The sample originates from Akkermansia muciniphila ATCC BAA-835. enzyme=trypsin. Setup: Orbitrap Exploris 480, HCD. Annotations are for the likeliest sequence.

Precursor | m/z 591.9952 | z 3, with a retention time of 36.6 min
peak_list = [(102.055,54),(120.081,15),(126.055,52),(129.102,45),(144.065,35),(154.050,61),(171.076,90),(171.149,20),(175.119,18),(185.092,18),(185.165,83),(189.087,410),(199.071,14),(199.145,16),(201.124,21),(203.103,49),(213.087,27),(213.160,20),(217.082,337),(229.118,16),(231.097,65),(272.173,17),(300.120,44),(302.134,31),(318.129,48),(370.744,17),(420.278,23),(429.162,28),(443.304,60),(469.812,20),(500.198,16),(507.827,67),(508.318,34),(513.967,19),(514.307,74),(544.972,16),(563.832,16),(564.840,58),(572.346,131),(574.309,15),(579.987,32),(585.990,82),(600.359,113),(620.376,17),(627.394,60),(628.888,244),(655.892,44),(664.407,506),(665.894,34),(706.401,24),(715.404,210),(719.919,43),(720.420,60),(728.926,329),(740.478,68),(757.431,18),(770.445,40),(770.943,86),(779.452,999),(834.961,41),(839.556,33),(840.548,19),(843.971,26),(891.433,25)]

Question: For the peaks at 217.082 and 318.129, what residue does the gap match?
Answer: The separation is 101.047, consistent with threonine (T) at residue mass 101.048.

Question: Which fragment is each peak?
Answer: 443.304: y7(2+), 507.827: y8(2+) +E, 572.346: y9(2+) +E, 628.888: y10(2+) +L, 664.407: y11(2+) +A, 728.926: y12(2+) +E, 779.452: y13(2+) +T, 843.971: y14(2+) +E, 217.082: b2 +SE, 318.129: b3 +T, 129.102: y1-H2O, 563.832: y9-NH3(2+), 620.376: y10-NH3(2+), 655.892: y11-NH3(2+), 719.919: y12-H2O(2+), 720.420: y12-NH3(2+), 770.445: y13-H2O(2+), 770.943: y13-NH3(2+), 834.961: y14-H2O(2+), 199.071: b2-H2O, 300.120: b3-H2O, 429.162: b4-H2O, 500.198: b5-H2O, 189.087: a2, 585.990: p-H2O(3+), 201.124: internal SI, 203.103: internal ET-CO, 213.087: internal ET-H2O, 231.097: internal ET, 302.134: internal TEA, 102.055: imm. E

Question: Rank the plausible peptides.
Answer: SETEALEELRSILRK
Posterior probability: 99%

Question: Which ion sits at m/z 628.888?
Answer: The m/z 628.888 peak is y10(2+), meaning the last 10 residues (LEELRSILRK), charge 2+.

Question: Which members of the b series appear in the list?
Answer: b2 and b3.